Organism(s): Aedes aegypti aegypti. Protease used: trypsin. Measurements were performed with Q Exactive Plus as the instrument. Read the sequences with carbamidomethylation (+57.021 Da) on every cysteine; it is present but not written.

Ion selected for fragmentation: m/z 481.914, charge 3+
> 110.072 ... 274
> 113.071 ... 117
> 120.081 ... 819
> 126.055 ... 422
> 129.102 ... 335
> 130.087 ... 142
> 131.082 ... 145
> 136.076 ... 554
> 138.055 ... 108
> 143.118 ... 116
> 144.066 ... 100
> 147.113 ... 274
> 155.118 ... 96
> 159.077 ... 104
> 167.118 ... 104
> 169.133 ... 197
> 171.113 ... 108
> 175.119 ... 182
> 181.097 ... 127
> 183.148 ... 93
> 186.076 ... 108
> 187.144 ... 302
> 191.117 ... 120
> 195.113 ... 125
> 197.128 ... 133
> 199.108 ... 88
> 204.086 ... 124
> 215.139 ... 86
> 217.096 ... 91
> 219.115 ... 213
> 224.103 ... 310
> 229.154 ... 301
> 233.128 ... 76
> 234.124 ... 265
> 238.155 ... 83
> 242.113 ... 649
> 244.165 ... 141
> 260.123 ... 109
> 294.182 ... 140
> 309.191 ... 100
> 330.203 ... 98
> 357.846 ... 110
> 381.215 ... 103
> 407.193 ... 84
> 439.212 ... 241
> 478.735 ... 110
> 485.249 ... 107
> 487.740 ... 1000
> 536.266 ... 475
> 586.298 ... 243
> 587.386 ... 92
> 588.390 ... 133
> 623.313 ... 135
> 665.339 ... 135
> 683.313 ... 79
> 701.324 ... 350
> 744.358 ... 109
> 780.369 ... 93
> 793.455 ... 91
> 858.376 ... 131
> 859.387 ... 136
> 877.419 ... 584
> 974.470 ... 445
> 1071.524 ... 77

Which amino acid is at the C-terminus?
The residue is lysine (K).

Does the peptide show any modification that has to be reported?
None to report.

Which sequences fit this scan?
  ASTLPPPDFHSFK	firm

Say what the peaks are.
110.072  immonium H
120.081  immonium F
129.102  y1-H2O+
130.087  y1-NH3+
131.082  a2+
147.113  y1+
159.077  b2+
167.118  int PP-CO
187.144  int TL-CO
195.113  int PP
197.128  int TL-H2O
215.139  int TL
242.113  b3-H2O+
260.123  b3+
294.182  y2+
381.215  y3+
407.193  int PPPD
439.212  y7++
478.735  y8-H2O++
487.740  y8++
536.266  y9++
665.339  y5+
780.369  y6+
877.419  y7+
974.470  y8+
1071.524  y9+

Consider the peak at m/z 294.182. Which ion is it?
m/z 294.182 represents y2+, namely the last 2 residues (FK), charge 1+.